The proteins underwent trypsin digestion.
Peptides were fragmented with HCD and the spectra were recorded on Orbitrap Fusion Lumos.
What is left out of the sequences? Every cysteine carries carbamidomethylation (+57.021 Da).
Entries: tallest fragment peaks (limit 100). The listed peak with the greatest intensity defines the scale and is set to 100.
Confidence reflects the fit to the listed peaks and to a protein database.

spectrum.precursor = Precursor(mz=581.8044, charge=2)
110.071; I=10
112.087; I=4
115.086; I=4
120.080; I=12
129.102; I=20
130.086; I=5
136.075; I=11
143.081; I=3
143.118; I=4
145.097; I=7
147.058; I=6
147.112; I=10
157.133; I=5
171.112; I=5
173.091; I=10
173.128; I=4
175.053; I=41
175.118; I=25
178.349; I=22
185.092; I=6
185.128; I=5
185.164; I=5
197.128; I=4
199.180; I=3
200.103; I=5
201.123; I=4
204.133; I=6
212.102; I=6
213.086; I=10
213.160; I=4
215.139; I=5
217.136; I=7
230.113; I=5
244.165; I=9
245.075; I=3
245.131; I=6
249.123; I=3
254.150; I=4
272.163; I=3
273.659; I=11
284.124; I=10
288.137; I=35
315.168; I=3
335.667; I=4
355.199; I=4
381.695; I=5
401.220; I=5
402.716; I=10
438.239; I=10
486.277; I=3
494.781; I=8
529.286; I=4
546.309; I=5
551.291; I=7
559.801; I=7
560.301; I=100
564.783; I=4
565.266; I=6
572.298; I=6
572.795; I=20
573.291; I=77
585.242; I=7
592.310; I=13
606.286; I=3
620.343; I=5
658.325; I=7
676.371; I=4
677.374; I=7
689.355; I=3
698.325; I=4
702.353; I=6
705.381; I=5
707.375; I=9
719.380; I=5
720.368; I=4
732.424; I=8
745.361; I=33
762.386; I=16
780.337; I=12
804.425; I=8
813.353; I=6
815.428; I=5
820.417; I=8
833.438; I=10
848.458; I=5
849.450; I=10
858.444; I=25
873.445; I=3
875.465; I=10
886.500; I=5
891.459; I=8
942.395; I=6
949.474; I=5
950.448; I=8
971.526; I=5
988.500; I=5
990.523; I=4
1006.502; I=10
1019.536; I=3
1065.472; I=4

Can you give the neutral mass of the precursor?
1161.594 Da, the result of (m/z minus 1.00728) times 2.

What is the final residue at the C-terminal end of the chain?
Arginine (R).

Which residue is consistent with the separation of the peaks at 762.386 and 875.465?
Delta = 113.079; match: leucine or isoleucine (L/I) (residue mass 113.084).

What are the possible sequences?
[Carbamyl]-MIISETNRR
Chance of being right: 90%

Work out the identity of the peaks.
[(175.118, "y(1)"), (546.309, "y(4)"), (273.659, "y(4)(2+)"), (762.386, "y(6)"), (381.695, "y(6)(2+)"), (875.465, "y(7)"), (438.239, "y(7)(2+)"), (494.781, "y(8)(2+)"), (175.053, "b(1)"), (288.137, "b(2)"), (401.220, "b(3)"), (988.500, "b(8)"), (529.286, "y(4)-NH3"), (658.325, "y(5)-NH3"), (745.361, "y(6)-NH3"), (858.444, "y(7)-NH3"), (971.526, "y(8)-NH3"), (147.058, "a(1)"), (572.795, "parent-H2O(2+)"), (573.291, "parent-NH3(2+)"), (112.087, "imm R-NH3")]

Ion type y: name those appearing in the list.
y1, y4, y6, y7 and y8.